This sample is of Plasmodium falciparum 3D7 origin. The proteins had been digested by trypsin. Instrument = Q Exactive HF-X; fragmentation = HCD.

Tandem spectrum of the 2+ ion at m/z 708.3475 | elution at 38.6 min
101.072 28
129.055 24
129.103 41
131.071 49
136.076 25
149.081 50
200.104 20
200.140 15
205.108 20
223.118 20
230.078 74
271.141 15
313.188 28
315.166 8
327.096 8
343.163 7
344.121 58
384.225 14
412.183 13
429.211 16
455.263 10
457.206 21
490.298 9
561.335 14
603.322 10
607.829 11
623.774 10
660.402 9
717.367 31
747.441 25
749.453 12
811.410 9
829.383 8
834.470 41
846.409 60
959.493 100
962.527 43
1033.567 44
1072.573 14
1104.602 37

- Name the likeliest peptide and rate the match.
  NDNILENNTNVR 0.99

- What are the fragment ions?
  m/z 603.322: y5
m/z 717.367: y6
m/z 846.409: y7
m/z 959.493: y8
m/z 1072.573: y9
m/z 230.078: b2
m/z 344.121: b3
m/z 457.206: b4
m/z 829.383: y7-NH3
m/z 327.096: b3-NH3
m/z 429.211: a4
m/z 315.166: TNV internal
m/z 343.163: DNI internal

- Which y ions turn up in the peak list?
  y5, y6, y7, y8 and y9.

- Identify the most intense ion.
  m/z 959.493 is due to y8, that is, the last 8 residues (LENNTNVR), charge 1+.

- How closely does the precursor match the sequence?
  theoretical_mz=708.3473; error=+0.3 ppm.